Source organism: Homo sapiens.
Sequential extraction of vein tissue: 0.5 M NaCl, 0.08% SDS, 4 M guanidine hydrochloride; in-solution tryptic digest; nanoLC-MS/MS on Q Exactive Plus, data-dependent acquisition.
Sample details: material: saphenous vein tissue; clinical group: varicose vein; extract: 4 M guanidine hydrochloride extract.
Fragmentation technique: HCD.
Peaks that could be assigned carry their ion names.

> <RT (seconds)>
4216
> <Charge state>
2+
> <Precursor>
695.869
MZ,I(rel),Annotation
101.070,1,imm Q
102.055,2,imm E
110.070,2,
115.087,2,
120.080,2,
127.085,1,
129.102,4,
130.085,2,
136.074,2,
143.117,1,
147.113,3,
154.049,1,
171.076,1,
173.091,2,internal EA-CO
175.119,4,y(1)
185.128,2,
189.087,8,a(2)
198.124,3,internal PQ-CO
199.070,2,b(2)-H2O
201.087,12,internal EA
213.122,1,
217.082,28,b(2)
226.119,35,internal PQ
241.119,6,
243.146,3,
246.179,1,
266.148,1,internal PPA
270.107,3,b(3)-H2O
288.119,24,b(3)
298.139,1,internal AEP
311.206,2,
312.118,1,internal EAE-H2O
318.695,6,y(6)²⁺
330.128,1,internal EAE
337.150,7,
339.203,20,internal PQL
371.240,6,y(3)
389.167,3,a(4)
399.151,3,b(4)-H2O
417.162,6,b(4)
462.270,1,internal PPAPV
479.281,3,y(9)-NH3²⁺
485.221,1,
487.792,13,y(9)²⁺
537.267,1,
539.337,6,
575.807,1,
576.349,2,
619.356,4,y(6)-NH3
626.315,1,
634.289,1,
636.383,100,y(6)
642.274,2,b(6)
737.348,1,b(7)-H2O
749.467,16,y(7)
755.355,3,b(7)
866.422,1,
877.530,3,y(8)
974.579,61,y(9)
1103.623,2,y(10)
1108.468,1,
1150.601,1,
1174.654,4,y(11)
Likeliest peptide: SEAEPQLPPAPVR
Certainty: 0.99
Modifications: none
Chemical formula: C61H99N17O20
Theoretical neutral mass: 1389.7252 Da
Bond coverage: 8 of 12
Source protein: Tensin-1 (TNS1, Q9HBL0)
Location: 748-760
Organism: Homo sapiens
Order not shown by the fragments: S1-E2, P8-A10, P11-V12